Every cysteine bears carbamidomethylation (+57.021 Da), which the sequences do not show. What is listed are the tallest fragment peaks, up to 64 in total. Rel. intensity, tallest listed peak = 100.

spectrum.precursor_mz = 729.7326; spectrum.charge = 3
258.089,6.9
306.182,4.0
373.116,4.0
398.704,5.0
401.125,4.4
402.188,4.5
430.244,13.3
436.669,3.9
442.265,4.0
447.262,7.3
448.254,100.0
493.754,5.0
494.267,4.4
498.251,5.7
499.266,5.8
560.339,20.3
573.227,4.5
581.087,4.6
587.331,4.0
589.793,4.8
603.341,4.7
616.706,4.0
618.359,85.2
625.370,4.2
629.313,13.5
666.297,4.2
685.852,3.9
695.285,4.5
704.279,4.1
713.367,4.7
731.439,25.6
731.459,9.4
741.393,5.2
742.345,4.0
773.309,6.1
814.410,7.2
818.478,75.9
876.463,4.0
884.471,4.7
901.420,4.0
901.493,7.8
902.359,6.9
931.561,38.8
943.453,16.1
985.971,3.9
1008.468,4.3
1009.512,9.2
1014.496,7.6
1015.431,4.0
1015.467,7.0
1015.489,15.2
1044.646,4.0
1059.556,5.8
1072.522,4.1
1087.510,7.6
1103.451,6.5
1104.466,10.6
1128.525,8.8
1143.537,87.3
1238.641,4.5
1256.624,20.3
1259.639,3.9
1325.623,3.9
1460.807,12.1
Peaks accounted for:
448.254	y4
618.359	y6
731.439	y7
818.478	y8
931.561	y9
1044.646	y10
499.266	b4
713.367	b6
814.410	b7
943.453	b8
1014.496	b9
1143.537	b10
1256.624	b11
430.244	y4-18
398.704	b7-18^2+
258.089	int(PC)
373.116	int(PCD)
Peptide: KIPCDVTEAEIISLGLPFGK (very strong)
Modifications: only the fixed ones; Explained intensity: 64%; Cleavages seen: 11 of 19; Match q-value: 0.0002; Source protein: Polypyrimidine tract-binding protein 3 (PTBP3, O95758); Protein positions: 65-84; Residues whose order the peaks leave open: K1-C4, D5-V6, G15-L16, P17-K20

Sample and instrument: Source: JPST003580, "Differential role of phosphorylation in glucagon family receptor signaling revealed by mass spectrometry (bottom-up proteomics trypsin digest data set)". Sample species: Homo sapiens. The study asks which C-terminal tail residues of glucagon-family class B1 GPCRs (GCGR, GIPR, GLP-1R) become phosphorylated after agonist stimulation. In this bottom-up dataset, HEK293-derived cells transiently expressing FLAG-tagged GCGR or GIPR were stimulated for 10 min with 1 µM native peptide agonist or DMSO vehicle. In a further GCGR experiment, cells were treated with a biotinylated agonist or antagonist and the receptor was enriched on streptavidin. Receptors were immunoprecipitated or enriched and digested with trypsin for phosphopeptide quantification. Enzyme: trypsin.